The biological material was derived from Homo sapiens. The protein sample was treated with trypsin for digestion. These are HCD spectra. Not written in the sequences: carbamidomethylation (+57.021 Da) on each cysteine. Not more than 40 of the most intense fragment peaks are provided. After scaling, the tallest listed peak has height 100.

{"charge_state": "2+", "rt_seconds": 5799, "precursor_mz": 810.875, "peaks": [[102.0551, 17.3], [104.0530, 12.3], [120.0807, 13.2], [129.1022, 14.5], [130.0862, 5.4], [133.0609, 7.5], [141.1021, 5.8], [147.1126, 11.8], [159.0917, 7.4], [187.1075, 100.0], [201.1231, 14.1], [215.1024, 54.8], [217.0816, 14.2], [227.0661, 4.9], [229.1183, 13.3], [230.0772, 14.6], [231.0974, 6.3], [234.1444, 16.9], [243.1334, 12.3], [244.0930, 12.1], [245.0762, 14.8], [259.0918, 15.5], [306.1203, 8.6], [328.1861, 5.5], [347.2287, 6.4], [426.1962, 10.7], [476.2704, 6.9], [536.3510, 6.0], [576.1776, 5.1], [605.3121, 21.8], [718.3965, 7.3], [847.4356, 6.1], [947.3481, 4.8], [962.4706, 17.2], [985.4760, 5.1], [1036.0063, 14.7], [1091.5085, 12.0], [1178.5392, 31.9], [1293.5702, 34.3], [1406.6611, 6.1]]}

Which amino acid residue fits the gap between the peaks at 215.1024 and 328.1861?
Peak-to-peak difference 113.0837; matches leucine or isoleucine (L/I), residue mass 113.0841.

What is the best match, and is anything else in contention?
N[+0.9840]VLDSEDEIEELSK, probability 99%

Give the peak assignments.
| m/z | ion |
|---|---|
| 102.0551 | imm. E |
| 129.1022 | y_1-H2O |
| 130.0862 | y_1-NH3 |
| 147.1126 | y_1 |
| 187.1075 | a_2 |
| 201.1231 | int. LS |
| 215.1024 | b_2 |
| 217.0816 | int. SE |
| 227.0661 | int. ED-H2O |
| 229.1183 | int. LD |
| 231.0974 | int. EE-CO |
| 234.1444 | y_2 |
| 243.1334 | int. EI |
| 245.0762 | int. ED |
| 259.0918 | int. EE |
| 328.1861 | b_3 |
| 347.2287 | y_3 |
| 476.2704 | y_4 |
| 605.3121 | y_5 |
| 718.3965 | y_6 |
| 847.4356 | y_7 |
| 962.4706 | y_8 |
| 1091.5085 | y_9 |
| 1178.5392 | y_10 |
| 1293.5702 | y_11 |
| 1406.6611 | y_12 |